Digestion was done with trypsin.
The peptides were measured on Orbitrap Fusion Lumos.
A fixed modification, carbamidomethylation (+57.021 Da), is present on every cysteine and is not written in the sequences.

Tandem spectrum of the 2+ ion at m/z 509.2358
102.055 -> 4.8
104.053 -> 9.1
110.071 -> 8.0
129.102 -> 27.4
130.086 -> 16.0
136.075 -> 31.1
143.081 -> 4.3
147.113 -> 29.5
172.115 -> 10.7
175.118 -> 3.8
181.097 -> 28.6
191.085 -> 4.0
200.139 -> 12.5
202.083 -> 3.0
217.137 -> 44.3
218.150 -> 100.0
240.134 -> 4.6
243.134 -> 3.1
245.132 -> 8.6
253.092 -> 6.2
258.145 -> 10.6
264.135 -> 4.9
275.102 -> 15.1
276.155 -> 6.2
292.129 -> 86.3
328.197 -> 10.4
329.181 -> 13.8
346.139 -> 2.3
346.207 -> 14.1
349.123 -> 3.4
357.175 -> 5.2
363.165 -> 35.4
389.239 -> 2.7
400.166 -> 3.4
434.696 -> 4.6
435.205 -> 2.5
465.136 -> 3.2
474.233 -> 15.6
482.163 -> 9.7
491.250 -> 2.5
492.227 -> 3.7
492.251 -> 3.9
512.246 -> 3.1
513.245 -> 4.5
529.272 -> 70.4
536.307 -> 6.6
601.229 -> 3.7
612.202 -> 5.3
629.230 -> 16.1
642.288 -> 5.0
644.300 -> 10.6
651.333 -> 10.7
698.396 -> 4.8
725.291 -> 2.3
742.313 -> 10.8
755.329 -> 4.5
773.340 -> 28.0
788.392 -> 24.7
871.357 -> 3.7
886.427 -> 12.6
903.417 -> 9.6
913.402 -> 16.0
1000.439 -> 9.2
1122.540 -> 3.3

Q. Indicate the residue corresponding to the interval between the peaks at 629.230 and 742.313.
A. Between the peaks lies a gap of 113.083, matching leucine or isoleucine (L/I), for which the residue mass is 113.084.

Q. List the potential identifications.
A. NDHDFLEK - almost certain, 99%

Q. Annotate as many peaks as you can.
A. imm(E) = 102.055, imm(H) = 110.071, y1-H2O = 129.102, y1-NH3 = 130.086, y1 = 147.113, a2 = 202.083, y2-H2O = 258.145, y2 = 276.155, b3-H2O = 349.123, y3 = 389.239, b4-NH3 = 465.136, b4 = 482.163, int. HDFL = 513.245, y4 = 536.307, b5-NH3 = 612.202, b5 = 629.230, y5 = 651.333, b6-NH3 = 725.291, b6 = 742.313, y6 = 788.392, b7 = 871.357, y7 = 903.417

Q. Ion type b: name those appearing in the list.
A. b4, b5, b6 and b7.

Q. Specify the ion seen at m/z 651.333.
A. The peak at m/z 651.333 is assigned to y5, which represents the last 5 residues (DFLEK), charge 1+.